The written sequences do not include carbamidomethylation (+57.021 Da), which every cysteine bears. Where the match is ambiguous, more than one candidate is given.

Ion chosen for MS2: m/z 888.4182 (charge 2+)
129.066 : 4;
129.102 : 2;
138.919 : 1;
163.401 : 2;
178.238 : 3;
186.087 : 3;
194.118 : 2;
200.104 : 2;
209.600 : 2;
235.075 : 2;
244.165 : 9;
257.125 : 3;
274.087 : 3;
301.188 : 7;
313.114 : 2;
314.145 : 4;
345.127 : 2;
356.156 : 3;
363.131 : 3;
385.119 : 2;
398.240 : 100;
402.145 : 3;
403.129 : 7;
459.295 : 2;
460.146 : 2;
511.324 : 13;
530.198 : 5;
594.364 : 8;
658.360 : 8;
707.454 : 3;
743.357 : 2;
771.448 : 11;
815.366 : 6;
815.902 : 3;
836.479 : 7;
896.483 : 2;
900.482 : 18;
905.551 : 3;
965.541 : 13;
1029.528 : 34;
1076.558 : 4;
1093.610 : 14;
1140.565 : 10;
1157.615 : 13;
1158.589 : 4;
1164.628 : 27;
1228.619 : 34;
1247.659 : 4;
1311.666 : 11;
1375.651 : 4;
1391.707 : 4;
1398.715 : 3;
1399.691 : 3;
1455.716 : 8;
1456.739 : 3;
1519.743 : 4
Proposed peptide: GAQGSM(ox)AQEEIM(ox)LPGPK (confidence 0.99)
PTMs: oxidation on M6 and oxidation on M12
Backbone bonds with an ion: 13 of 16
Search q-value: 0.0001
Source protein: Far upstream element-binding protein 3 isoform X1 (LOC113494229, A0A7E5VJ04)
Explained peaks: {"129.066": "b2", "129.102": "y1-H2O", "186.087": "int QG", "200.104": "int AQ", "235.075": "int SM(ox)", "244.165": "y2", "257.125": "b3", "301.188": "y3", "314.145": "b4", "363.131": "int GSM(ox)A", "398.240": "y4", "511.324": "y5", "530.198": "b6-H2O", "594.364": "y6-CH4SO", "658.360": "y6", "771.448": "y7", "900.482": "y8", "1029.528": "y9", "1140.565": "y10-NH3", "1164.628": "y11-CH4SO", "1228.619": "y11", "1311.666": "y12-CH4SO", "1375.651": "y12", "1455.716": "y14-CH4SO"}

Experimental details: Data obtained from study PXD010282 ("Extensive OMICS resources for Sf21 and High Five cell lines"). Species listed for the study: Spodoptera frugiperda and Trichoplusia ni. Sample details: strain: High Five; material: cells; extract: tryptic peptides, high pH reversed-phase prefractionated; method: MaxQuant Andromeda peak list, HCD FTMS. The enzyme used for digestion was trypsin. The software merged each recognised isotope cluster into one peak at charge 1.